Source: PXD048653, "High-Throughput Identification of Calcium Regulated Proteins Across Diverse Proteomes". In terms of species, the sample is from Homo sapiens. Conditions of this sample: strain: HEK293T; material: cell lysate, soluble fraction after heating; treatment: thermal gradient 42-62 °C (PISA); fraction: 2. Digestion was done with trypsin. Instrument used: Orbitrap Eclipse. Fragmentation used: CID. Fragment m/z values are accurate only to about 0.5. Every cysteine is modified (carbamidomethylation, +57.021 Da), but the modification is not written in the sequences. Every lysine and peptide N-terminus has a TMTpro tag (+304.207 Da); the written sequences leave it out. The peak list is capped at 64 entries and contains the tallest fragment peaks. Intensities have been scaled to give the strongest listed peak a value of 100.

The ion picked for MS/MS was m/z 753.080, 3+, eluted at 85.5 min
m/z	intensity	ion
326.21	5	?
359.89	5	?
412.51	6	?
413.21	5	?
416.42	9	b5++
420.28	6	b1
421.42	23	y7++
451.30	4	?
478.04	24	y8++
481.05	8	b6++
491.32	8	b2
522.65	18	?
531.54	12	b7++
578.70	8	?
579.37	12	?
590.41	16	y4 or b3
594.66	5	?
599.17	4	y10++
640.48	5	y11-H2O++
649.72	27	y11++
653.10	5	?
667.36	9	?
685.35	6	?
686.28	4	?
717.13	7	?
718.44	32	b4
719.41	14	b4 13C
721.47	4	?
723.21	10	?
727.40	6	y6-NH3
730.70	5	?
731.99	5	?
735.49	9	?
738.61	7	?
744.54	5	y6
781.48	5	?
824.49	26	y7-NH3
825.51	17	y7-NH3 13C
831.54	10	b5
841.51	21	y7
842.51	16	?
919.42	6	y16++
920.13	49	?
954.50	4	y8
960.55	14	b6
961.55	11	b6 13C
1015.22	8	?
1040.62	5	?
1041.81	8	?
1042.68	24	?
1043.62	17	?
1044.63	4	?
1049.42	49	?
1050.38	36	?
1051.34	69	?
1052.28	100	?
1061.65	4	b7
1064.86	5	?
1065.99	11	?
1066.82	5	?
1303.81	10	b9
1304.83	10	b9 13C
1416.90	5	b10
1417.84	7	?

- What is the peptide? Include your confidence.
  DAVQLETLELPPGCVRR (prob. 0.99)

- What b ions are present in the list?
  b1, b2, b4, b5, b6, b7, b9 and b10.